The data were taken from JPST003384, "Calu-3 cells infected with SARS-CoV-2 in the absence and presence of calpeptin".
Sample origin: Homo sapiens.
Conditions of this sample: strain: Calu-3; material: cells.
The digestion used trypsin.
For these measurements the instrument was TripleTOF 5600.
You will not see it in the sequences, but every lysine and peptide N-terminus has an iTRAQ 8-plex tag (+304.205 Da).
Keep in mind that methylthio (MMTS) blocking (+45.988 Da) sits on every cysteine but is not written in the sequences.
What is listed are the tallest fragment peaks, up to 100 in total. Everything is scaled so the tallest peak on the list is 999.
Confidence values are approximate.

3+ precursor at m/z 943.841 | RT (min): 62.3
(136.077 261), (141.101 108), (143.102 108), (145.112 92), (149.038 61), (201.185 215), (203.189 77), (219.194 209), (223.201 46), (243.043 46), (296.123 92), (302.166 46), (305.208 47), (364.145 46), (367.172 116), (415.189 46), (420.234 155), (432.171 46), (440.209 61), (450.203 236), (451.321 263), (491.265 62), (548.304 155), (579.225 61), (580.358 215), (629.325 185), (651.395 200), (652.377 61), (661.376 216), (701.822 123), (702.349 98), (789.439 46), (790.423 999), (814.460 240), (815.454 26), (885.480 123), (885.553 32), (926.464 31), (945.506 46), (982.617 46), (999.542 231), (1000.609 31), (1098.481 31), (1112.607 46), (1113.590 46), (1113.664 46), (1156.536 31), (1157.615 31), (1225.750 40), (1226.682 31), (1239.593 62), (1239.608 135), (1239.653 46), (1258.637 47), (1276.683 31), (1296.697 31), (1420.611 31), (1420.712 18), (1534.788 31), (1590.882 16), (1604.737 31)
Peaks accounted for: 451.321 y1+ | 580.358 y2+ | 651.395 y3+ | 814.460 y4+ | 999.542 y6+ | 1112.607 y7+ | 420.234 b1+ | 548.304 b3+ | 661.376 b4+ | 790.423 b5+ | 1420.712 b11+ | 491.265 y6-H2O++ | 1239.608 b10-H2O+ | 136.077 immonium Y
First choice: DAGIEPGPDTYLALLNAYAEK
Probability: 0.99
PTMs: only the fixed ones | Formula: C114[13C]14H201N29[15N]2O40 | Intensity explained: 50% | Source protein: Leucine-rich PPR motif-containing protein, mitochondrial (LRPPRC, P42704) | Location: 260-280 | Observed mass: 2828.501 Da